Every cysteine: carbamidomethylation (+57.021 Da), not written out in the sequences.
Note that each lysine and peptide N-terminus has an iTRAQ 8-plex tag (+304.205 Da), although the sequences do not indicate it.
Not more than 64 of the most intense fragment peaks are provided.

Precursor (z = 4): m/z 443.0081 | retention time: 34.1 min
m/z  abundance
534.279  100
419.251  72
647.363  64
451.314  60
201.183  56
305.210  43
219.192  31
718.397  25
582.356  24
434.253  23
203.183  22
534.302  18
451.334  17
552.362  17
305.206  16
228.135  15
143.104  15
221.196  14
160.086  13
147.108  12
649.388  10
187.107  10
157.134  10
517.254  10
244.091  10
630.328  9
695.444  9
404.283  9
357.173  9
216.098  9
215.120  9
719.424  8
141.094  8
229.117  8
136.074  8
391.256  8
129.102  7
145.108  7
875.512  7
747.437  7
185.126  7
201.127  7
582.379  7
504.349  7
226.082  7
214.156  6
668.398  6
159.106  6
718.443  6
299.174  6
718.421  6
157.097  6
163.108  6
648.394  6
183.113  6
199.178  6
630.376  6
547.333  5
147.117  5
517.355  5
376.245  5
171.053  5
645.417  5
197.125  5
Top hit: NDIAINELMK
Probability correct: 99%
PTMs: only the fixed ones
Molecular formula: C63[13C]14H133N19[15N]2O23S
Precursor error: +1.1 ppm
Matched intensity: 45%
Protein's organism: Mus musculus
Matched peaks: 305.210 [intact tag]; 357.173 [int(INE)]; 391.256 [a1]; 419.251 [b1]; 451.314 [y1]; 517.254 [b2-NH3]; 534.279 [b2]; 582.356 [y2]; 630.328 [b3-NH3]; 647.363 [b3]; 695.444 [y3]; 718.397 [b4]

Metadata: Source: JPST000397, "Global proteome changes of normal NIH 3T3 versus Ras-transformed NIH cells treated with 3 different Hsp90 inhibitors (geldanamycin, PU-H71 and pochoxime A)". Species sampled: Mus musculus. Enzyme used for proteolysis: trypsin. Instrument for these spectra: TripleTOF 5600.